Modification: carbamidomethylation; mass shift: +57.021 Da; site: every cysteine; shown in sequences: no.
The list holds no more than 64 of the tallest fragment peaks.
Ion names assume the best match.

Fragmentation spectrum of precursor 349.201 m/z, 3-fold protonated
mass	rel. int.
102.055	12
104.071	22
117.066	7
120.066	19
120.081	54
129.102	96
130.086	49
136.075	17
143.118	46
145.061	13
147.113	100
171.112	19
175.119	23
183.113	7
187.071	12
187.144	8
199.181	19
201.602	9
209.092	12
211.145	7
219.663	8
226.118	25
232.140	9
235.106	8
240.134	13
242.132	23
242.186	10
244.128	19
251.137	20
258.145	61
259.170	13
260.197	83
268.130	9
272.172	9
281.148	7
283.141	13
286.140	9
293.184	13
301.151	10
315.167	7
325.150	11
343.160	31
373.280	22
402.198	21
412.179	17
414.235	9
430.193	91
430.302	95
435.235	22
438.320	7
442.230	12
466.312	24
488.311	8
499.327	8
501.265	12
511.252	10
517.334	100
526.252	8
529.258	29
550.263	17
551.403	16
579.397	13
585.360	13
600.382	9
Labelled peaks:
ion	m/z
Imm-E	102.06
internal SG-CO	117.07
y1-H2O	129.10
y1-NH3	130.09
internal GL-CO	143.12
internal SG	145.06
y1	147.11
internal GL	171.11
internal GE	187.07
y3²⁺	187.14
b2-H2O	226.12
internal SGL-H2O	240.13
y2-H2O	242.19
b2	244.13
internal SGL	258.15
y5²⁺	259.17
y2	260.20
internal GEV-H2O	268.13
b3-H2O	283.14
internal GEV	286.14
b3	301.15
internal KGE	315.17
y3	373.28
a4	402.20
b4-H2O	412.18
internal KGEV	414.24
b4	430.19
y4	430.30
y5-H2O	499.33
a5	501.27
b5-H2O	511.25
y5	517.33
b5	529.26
Candidate sequences:
* DKGEVSGLIK (secure)
Modified residues: none | Chemical formula: C45H80N12O16 | Theoretical neutral mass: 1044.5815 Da | Matched intensity: 69% | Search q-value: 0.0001 | Order not shown by the fragments: D1-K2

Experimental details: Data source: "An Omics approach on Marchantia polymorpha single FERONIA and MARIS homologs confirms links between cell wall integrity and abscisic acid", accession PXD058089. Sample species: Marchantia polymorpha. Recorded for this sample: run type: fraction series; material: thallus with rhizoids; pooled conditions: Tak-1, Tak-2, Mpfer-1, Mpmri-1; extract: strong cation exchange fractionation; fraction: SCX fraction 6. Cleaved with trypsin. Note that the data were acquired on Q Exactive Plus with HCD fragmentation.